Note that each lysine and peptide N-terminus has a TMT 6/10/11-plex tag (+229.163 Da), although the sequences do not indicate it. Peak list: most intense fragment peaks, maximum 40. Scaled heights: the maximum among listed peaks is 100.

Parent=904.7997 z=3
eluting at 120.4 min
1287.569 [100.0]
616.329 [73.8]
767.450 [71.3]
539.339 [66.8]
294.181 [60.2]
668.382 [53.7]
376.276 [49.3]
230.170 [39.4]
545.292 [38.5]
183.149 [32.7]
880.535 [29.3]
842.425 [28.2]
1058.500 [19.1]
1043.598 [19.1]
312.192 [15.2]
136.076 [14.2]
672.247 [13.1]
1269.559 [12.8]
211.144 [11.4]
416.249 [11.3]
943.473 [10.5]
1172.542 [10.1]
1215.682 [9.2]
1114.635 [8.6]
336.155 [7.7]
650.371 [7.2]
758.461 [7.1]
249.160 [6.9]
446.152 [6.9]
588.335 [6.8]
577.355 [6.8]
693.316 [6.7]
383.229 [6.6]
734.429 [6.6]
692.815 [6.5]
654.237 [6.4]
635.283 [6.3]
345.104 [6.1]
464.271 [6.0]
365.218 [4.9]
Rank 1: WEAPETDGGDPITAYIVEYK (confident, 99%)
Mods: only the fixed ones
Molecular formula: C119[13C]8H188N24[15N]2O39
Calculated mass: 2711.3736 Da
Bond coverage: 16 of 19
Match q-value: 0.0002
Precursor neutral mass: 2711.377 Da
Peaks accounted for:
  376.276 y1+
  539.339 y2+
  668.382 y3+
  767.450 y4+
  880.535 y5+
  1043.598 y6+
  1114.635 y7+
  1215.682 y8+
  416.249 b1+
  545.292 b2+
  616.329 b3+
  842.425 b5+
  943.473 b6+
  1058.500 b7+
  1172.542 b9+
  1287.569 b10+
  650.371 y3-H2O+
  1269.559 b10-H2O+
  588.335 a3+
  183.149 int PI-CO
  211.144 int PI
  294.181 int PIT-H2O
  312.192 int PIT
  336.155 int TAY
  345.104 int DGGD
  383.229 int PITA
  136.076 imm. Y
  230.170 whole tag

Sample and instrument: The biological material was derived from Drosophila melanogaster. Sample details: run type: fraction series; strain: w1118; material: thorax (skeletal muscle), male; mixed conditions: age 1 week and 8 weeks; fraction: 15. Protein digestion was performed with trypsin. Which instrument and fragmentation? Orbitrap Fusion and HCD.